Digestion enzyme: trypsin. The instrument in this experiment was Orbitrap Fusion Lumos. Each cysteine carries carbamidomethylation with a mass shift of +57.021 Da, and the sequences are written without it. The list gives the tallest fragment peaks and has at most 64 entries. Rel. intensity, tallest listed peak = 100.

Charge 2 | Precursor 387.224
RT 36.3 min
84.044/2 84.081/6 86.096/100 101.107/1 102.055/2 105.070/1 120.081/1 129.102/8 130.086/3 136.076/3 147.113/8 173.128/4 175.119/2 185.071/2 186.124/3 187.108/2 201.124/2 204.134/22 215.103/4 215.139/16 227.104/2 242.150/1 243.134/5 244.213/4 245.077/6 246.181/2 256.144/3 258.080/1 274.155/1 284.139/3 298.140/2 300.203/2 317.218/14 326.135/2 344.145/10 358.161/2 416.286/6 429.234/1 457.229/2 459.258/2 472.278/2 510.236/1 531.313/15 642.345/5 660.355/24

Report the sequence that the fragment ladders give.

The precursor's neutral mass is 772.433 Da, given m/z 387.224 and charge 2+.

y series, C-terminal end first, starting from the mass of water plus a proton (19.018):
y1 147.113: +128.095 = K
y2 204.134: +57.021 = G
y3 317.218: +113.084 = L/I
y4 416.286: +99.068 = V
y5 531.313: +115.027 = D
y6 660.355: +129.042 = E
Whole peptide (MH+) minus the last y ion: 113.09 = L/I

b ions, from the N-terminus, starting at a proton (1.007):
b2 243.134: +242.127 = a gap that could be E + L/I, or K + N
b3 358.161: +115.027 = D
b4 457.229: +99.068 = V
Step from the final b ion to the whole peptide (MH+ - H2O): 298.20 = residues left unassigned

The matched peptide reads IEDVIGK and has a calculated mass of 772.433 Da. The mass differences alone cannot distinguish L from I.

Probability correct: 99%
Fragment annotation:
imm(L/I): 86.096
y6: 660.355
y2: 204.134
a2: 215.139
y5: 531.313
y3: 317.218
EDV internal: 344.145
y1-H2O: 129.102
y1: 147.113
y4: 416.286
imm(K-NH3): 84.081
ED internal: 245.077
b2: 243.134
y6-H2O: 642.345
DV internal: 215.103
y1-NH3: 130.086
y2-H2O: 186.124
imm(E): 102.055
b3: 358.161
y2-NH3: 187.108
EDV-H2O internal: 326.135
b4: 457.229
imm(E-H2O): 84.044
a4: 429.234
imm(K): 101.107